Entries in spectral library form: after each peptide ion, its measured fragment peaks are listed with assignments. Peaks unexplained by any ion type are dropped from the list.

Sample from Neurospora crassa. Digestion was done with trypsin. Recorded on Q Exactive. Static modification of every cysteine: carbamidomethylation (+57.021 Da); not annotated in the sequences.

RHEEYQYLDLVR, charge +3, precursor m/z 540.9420
101.0720 168 imm Q
102.0560 103 imm E
110.0720 216 imm H
136.0760 999 imm Y
158.0920 78 y1-17
175.1190 352 y1
201.1240 72 int(LD-28)
212.1060 83 b3^2
229.1190 77 int(LD)
257.1620 64 y2-17
276.6310 200 b4^2
294.1680 133 b2
358.1620 74 b5^2
387.2720 348 y3
392.1830 66 int(YLD)
423.2120 121 b3
502.3000 338 y4
524.2580 125 a4
552.2540 357 b4
615.3840 258 y5
687.3240 117 a5
715.3160 198 b5
778.4480 268 y6
815.3850 93 a6
843.3780 169 b6
889.4780 92 y7-17
Probability: 99%

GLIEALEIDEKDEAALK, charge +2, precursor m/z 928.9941
129.1030 999 y1-18
130.0870 509 y1-17
143.1180 593 a2
147.1130 881 y1
171.1130 711 b2
284.1980 913 b3
314.1720 868 int(IEA)
413.2420 420 b4
456.2850 434 a5
484.2740 741 b5
531.3190 487 y5
1018.5070 618 y9
1131.5970 475 y10
1260.6281 635 y11
1373.7180 421 y12
Probability: 99%

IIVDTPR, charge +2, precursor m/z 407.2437
112.0880 102 imm R-17
157.1090 53 y1-18
158.0910 51 y1-17
175.1200 534 y1
185.1650 398 int(IV-28)
199.1810 876 a2
213.1600 91 int(IV)
227.1760 146 b2
255.1460 481 y2-17
272.1720 223 y2
373.2210 673 y3
488.2420 227 y4
569.3010 52 y5-18
587.3160 999 y5
700.3920 328 y6
Probability: 99%

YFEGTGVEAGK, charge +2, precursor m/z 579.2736
120.0810 587 imm F
129.1030 525 y1-18
130.0870 105 y1-17
131.0820 155 int(GT-28)
136.0760 999 imm Y
147.1130 313 y1
159.0770 81 int(GT)
186.1240 115 y2-18
201.1240 111 int(VE-28)
204.1350 425 y2
229.1190 277 int(VE)
275.1720 171 y3
283.1450 603 a2
311.1390 123 b2
386.2050 94 y4-18
404.2150 139 y4
560.3080 73 y6
718.3760 154 y8
829.4030 85 y9-18
847.4190 125 y9
Probability: 90%

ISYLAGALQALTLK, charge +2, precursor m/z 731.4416
129.1030 95 y1-18
136.0760 999 imm Y
147.1130 108 y1
173.1290 76 a2
200.1040 66 int(AGA)
201.1240 107 b2
242.1510 80 int(LAG)
313.1880 113 int(ALQ)
346.1770 294 b3-18
361.2450 104 y3
364.1880 177 b3
474.3290 74 y4
545.3710 90 y5
786.5110 62 y7
914.5710 175 y9
985.6070 206 y10
Probability: 99%